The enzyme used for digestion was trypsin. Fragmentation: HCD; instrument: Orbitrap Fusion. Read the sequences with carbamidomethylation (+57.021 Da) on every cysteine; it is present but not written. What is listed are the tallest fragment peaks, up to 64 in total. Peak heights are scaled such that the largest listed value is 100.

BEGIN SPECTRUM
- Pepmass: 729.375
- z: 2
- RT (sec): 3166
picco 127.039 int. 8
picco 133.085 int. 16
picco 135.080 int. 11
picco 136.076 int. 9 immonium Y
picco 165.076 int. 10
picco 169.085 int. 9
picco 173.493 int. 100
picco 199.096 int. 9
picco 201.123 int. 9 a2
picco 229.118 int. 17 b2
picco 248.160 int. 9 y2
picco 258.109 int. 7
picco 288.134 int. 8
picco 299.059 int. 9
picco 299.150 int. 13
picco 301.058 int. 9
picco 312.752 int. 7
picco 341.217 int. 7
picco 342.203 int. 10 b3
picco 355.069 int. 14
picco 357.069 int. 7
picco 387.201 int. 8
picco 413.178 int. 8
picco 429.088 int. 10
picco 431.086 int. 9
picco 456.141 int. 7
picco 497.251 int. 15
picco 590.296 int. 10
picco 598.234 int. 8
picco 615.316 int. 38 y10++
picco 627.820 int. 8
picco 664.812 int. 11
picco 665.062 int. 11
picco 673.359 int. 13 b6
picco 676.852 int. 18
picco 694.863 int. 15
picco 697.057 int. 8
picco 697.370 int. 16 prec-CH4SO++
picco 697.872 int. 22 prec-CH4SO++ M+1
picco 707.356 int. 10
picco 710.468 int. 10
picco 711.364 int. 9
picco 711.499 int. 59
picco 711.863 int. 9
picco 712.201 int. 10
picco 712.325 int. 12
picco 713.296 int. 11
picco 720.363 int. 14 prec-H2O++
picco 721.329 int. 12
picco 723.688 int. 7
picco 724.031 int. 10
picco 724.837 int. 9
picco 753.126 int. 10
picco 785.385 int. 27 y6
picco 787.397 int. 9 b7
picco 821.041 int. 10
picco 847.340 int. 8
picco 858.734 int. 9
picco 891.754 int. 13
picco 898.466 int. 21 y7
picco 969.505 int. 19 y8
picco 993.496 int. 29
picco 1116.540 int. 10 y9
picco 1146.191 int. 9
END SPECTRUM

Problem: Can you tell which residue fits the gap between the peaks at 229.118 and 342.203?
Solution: Spacing 113.085 -> leucine or isoleucine (L/I), residue mass 113.084.

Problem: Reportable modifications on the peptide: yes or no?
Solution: Yes. On the peptide: oxidation on M4 and oxidation on M10.

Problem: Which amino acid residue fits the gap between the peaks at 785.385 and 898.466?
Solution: The gap equals 113.081 and corresponds to leucine or isoleucine (L/I), which has a residue mass of 113.084.

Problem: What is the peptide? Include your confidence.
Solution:
#1 VELM(ox)ALNYLM(ox)TK: 0.99

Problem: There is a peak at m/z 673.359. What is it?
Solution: For m/z 673.359, the assignment is b6: the first 6 residues (VELMAL), charge 1+.